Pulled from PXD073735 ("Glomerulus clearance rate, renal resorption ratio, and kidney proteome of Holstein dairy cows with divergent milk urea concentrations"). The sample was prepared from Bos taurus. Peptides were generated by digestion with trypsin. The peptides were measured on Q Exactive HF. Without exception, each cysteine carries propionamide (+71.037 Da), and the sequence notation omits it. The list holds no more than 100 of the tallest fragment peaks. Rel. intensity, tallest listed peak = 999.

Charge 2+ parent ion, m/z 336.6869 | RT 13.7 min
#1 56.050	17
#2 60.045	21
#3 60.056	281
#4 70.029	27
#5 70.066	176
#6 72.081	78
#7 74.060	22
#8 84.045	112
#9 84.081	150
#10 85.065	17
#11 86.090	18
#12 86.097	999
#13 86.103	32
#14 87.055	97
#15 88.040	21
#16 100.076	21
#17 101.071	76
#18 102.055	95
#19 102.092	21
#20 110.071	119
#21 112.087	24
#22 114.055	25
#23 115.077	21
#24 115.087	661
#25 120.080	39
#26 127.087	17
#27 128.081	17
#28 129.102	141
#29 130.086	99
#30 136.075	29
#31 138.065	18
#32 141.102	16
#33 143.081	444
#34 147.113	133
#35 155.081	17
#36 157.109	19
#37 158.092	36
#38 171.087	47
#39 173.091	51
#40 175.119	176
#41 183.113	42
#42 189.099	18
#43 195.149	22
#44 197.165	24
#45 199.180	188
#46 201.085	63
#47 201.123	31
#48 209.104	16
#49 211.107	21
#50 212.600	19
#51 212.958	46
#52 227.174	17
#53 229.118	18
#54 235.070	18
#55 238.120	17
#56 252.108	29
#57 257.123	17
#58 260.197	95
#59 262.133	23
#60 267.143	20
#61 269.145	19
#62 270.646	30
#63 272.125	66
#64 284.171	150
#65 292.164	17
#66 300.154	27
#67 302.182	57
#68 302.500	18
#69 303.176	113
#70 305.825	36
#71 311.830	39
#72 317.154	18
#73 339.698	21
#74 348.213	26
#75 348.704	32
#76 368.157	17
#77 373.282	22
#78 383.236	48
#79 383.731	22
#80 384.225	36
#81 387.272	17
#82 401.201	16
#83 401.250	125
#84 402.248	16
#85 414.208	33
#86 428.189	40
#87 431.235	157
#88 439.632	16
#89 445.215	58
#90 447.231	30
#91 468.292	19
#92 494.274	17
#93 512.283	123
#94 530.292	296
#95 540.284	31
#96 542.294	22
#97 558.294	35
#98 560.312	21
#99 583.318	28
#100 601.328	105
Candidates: {"AAQSAPK": "moderate"}
Neutral mass: 671.359 Da
Matched peaks: 147.11 is y1; 530.29 is y5; 601.33 is y6; 143.08 is b2; 129.10 is y1-18; 130.09 is y1-17; 384.23 is y4-18; 512.28 is y5-18; 583.32 is y6-18; 292.16 is y6-18(2+); 115.09 is a2; 60.05 is Imm-S; 70.07 is Imm-P; 84.05 is Imm-Q-17; 84.08 is Imm-K-17; 101.07 is Imm-Q